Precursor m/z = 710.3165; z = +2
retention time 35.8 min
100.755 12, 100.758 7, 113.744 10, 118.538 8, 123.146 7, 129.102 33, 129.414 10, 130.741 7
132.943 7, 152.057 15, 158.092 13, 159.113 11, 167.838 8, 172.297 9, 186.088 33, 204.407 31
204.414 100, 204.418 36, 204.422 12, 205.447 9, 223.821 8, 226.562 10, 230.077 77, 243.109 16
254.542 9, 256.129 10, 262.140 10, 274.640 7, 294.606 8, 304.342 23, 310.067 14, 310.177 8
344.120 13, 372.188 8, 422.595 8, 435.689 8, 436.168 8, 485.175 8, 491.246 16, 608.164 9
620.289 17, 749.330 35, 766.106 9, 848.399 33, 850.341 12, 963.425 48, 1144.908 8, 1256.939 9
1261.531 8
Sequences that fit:
1) NDNLDVEETQDK, 99%
Formula: C56H90N16O27
Calculated monoisotopic mass: 1418.6161 Da
Explained intensity: 35%
Measured neutral mass: 1418.618 Da
Fragment ions: y2+ = 262.140, y4+ = 491.246, y5+ = 620.289, y6+ = 749.330, y7+ = 848.399, y8+ = 963.425, b2+ = 230.077, b3+ = 344.120, y1-H2O+ = 129.102, y3-H2O+ = 372.188

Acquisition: The protease here was trypsin. What were the spectra measured on? Q Exactive.